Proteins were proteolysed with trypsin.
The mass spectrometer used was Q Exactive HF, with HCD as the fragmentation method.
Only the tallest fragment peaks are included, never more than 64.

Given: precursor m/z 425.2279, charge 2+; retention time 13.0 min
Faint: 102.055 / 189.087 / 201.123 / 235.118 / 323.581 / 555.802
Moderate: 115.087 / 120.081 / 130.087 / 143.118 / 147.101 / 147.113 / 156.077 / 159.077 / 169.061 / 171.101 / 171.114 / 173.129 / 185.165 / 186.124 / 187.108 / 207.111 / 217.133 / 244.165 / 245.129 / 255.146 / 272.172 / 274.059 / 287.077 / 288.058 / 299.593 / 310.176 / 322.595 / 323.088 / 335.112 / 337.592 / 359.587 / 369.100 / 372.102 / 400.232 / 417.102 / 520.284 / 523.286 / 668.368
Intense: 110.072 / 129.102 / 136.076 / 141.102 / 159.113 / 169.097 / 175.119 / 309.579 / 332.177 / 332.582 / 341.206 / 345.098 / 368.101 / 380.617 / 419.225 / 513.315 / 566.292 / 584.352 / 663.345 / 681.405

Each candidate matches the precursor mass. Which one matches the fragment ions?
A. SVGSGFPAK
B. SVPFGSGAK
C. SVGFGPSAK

SVPFGSGAK (B). b and y ions with a match: 4 for A, 6 for B and 4 for C.

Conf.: 0.99
Annotation: 120.081 [F immonium], 129.102 [y1-H2O], 130.087 [y1-NH3], 147.113 [y1], 159.113 [a2], 169.097 [b2-H2O], 187.108 [b2], 201.123 [y2-NH3], 332.177 [y7 2+], 419.225 [y5], 566.292 [y6], 663.345 [y7]